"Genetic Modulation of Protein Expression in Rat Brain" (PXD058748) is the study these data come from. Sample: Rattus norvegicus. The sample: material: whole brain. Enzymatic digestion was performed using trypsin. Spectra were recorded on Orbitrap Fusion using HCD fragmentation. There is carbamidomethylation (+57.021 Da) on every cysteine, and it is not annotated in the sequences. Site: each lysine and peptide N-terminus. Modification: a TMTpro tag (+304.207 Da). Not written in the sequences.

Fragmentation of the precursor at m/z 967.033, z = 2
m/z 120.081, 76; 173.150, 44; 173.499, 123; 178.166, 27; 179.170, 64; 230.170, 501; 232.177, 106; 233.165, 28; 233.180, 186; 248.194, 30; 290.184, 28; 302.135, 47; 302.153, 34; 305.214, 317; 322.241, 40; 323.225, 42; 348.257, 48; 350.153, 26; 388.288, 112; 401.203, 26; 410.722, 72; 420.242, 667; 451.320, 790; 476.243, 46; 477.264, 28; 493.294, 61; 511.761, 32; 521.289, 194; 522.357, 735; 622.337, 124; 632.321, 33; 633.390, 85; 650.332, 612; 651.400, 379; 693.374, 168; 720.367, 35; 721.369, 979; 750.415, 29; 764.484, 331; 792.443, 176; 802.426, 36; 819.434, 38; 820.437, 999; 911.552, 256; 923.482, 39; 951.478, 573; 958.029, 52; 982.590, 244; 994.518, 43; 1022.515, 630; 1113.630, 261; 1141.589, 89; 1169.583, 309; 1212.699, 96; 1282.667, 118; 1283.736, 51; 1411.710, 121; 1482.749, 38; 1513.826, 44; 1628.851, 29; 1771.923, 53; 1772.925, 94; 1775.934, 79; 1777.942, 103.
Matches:
#1 DTEAVMAFLEAK (99%)
Monoisotopic mass: 1932.0523 Da
Share of listed intensity explained: 83%
Bond coverage: 11 of 11
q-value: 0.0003
Order not shown by the fragments: none
Assigned peaks: 451.320 [y1]; 522.357 [y2]; 651.400 [y3]; 764.484 [y4]; 911.552 [y5]; 982.590 [y6]; 1113.630 [y7]; 1212.699 [y8]; 1283.736 [y9]; 1513.826 [y11]; 420.242 [b1]; 521.289 [b2]; 650.332 [b3]; 721.369 [b4]; 820.437 [b5]; 951.478 [b6]; 1022.515 [b7]; 1169.583 [b8]; 1282.667 [b9]; 1411.710 [b10]; 1482.749 [b11]; 633.390 [y3-H2O]; 632.321 [b3-H2O]; 802.426 [b5-H2O]; 493.294 [a2]; 622.337 [a3]; 693.374 [a4]; 792.443 [a5]; 923.482 [a6]; 994.518 [a7]; 1141.589 [a8]; 958.029 [prec-H2O²⁺]; 302.135 [int. TEA]; 302.153 [int. AVM]; 350.153 [int. MAF]; 401.203 [int. TEAV]; 120.081 [imm(F)]; 305.214 [intact tag]